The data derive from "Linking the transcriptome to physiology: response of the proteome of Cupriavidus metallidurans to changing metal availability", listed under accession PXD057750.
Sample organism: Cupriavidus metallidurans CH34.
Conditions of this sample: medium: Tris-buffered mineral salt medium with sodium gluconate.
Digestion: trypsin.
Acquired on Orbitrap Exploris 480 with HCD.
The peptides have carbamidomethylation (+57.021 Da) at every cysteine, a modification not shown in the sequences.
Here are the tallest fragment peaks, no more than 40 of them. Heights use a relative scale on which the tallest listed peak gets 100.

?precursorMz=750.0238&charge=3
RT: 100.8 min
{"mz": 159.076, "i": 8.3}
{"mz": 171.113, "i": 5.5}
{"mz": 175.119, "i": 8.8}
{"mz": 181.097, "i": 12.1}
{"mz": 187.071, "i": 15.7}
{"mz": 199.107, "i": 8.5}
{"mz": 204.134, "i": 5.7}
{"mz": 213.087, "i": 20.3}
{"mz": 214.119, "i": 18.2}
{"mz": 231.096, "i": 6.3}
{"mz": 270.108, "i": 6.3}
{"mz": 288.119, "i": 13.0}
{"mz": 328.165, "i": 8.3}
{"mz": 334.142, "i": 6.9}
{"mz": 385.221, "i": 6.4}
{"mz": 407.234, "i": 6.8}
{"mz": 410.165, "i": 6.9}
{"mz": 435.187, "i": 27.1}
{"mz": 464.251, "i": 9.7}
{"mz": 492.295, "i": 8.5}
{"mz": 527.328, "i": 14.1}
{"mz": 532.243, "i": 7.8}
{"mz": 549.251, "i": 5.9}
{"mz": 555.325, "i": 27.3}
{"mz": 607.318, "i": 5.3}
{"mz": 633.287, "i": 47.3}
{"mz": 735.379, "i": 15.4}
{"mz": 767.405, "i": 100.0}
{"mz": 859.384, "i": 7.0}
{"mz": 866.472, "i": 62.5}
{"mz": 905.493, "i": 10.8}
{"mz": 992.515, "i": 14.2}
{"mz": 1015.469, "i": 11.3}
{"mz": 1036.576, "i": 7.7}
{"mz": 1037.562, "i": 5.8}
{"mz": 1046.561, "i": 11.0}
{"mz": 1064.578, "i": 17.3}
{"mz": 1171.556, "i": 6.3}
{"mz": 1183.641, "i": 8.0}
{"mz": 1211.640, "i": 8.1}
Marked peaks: y1 = 175.119 | y4 = 492.295 | y5 = 607.318 | b8 = 735.379 | y8 = 905.493 | y9 = 992.515
Shortlist:
  GGTTYAALTSM(+15.99)DASGIQDAFVR, 0.90
Modifications: oxidation on M11
Theoretical neutral mass: 2247.0478 Da
Error: +0.8 ppm
Explained intensity: 10%
Bonds covered: 6 of 21
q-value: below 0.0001
Residues the ladder does not order: G1-L8, T9-A13, G15-Q17, A19-V21